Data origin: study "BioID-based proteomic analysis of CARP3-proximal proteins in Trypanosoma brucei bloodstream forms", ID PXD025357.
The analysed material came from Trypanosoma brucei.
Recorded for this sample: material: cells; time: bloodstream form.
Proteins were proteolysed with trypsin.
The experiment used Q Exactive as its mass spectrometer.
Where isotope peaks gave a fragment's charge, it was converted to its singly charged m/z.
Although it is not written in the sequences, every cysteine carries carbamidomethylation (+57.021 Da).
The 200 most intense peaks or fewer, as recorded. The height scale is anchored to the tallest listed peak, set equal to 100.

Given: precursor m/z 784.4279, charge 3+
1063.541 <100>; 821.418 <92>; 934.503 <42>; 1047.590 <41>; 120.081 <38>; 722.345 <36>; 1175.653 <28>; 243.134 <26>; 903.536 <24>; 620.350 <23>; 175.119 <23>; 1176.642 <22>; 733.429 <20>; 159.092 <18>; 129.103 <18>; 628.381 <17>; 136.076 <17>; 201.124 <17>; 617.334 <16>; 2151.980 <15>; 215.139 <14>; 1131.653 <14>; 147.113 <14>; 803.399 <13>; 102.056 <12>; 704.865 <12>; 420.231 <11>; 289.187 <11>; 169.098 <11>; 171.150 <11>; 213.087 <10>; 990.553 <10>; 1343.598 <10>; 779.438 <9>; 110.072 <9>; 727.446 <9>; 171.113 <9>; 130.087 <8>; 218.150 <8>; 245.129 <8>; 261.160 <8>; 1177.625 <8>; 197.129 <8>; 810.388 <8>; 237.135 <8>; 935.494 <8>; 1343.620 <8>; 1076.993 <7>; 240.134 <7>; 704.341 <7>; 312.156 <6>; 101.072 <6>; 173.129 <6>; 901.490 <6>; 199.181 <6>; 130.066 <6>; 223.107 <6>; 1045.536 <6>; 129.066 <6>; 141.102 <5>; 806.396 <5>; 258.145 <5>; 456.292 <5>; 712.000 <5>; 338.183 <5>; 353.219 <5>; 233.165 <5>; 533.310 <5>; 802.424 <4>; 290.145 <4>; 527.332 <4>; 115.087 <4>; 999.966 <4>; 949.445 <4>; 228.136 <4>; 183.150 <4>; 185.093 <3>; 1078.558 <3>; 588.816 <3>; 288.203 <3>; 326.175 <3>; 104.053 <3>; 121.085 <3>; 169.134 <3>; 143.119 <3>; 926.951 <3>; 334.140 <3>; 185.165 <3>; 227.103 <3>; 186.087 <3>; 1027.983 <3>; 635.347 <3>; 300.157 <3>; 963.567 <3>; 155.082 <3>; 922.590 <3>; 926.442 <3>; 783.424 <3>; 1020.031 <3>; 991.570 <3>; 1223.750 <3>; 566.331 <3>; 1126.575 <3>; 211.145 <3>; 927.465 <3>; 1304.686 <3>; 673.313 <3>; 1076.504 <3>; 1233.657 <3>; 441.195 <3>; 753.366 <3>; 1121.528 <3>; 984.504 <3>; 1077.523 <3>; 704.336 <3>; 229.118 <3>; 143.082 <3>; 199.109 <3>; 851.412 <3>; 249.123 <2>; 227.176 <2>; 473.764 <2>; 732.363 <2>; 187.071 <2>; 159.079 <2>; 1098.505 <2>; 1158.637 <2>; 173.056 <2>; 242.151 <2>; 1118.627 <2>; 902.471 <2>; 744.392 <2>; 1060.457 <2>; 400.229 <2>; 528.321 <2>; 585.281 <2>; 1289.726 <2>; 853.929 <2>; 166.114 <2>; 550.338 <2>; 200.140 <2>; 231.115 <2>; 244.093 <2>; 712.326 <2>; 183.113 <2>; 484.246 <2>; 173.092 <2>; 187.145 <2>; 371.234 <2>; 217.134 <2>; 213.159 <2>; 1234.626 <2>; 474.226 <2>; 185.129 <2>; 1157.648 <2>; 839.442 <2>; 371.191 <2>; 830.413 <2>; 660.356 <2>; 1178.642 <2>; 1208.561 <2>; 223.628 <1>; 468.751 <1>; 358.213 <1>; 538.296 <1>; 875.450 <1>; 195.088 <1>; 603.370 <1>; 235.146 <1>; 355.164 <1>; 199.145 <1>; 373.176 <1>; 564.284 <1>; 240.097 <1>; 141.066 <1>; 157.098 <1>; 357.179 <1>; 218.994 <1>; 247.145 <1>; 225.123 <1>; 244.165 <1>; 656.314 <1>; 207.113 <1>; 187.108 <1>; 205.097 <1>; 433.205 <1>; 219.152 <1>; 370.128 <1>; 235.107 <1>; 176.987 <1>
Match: HVTPETGVLEIGAGSGLLSLMAAK
ID confidence: very strong, 99%
Precursor error: +2.2 ppm | Explained intensity: 57% | Bond coverage: 19 of 23 | Protein: Protein arginine N-methyltransferase 7 (PRMT7, Q582G4) | Protein positions: 92-115 | Taxon: Trypanosoma brucei | Precursor neutral mass: 2350.262 Da | Order not fixed by the main ion series: H1-V2, P4-E5, T6-G7, G16-L17
Marked peaks:
1063.541 b10+
821.418 b8+
934.503 b9+
1047.590 y11+
722.345 b7+
1175.653 y13+
243.134 internal LE
903.536 y9+
620.350 y6+
1176.642 b11+
733.429 y7+
129.103 y1-H2O+
201.124 y2-NH3+
617.334 b12++
215.139 internal LE-CO
147.113 y1+
803.399 b8-H2O+
102.056 E immonium
420.231 y4+
289.187 y3+
990.553 y10+
110.072 H immonium
171.113 internal IG
130.087 y1-NH3+
218.150 y2+
237.135 b2+
240.134 internal TGV-H2O
704.341 b7-H2O+
101.072 internal GA-CO
199.181 internal LL-CO
1045.536 b10-H2O+
129.066 internal GA
258.145 internal TGV
338.183 b3+
533.310 y5+
115.087 internal AA-CO
588.816 b11++
104.053 M immonium
143.119 internal IG-CO
185.165 internal VL-CO
227.103 internal PE
186.087 internal GAG
300.157 internal EIG
1304.686 b13+
1233.657 b12+
143.082 internal AA
199.109 internal TP
227.176 internal LL
242.151 internal IGA
1118.627 y12+
200.140 y2-H2O+
213.159 internal VL
1157.648 y13-H2O+
371.191 internal EIGA
358.213 y7-H2O++
564.284 b5+
157.098 internal GV
225.123 internal LE-H2O
219.152 y2+ iso1